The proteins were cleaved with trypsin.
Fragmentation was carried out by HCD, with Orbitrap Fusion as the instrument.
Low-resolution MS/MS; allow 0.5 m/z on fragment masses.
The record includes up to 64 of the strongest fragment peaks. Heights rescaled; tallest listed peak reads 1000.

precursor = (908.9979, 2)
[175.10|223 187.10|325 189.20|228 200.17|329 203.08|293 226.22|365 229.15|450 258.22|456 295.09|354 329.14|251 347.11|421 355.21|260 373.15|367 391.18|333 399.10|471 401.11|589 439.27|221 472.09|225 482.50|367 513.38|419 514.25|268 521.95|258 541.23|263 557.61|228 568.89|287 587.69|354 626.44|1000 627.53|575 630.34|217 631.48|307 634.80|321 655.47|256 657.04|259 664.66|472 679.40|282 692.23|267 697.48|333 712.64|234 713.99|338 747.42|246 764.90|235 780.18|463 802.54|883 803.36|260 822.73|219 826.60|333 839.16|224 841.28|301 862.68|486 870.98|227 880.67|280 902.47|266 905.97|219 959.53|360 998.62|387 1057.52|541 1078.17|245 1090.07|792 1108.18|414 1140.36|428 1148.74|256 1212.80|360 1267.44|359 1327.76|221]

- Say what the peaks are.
  189.20 is y2 +GL; 391.18 is y4 +TT; 200.17 is b2 +KA; 513.38 is b5 +IVT; 626.44 is b6 +L; 697.48 is b7 +A; 826.60 is b8 +E; 998.62 is b10 +GD; 1212.80 is b12 +TI; 1327.76 is b13 +D; 679.40 is b7-H2O

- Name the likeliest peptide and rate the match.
  KAIVTLAEGDTIDVTTGL
Reliability: 99%
Other contenders: nothing close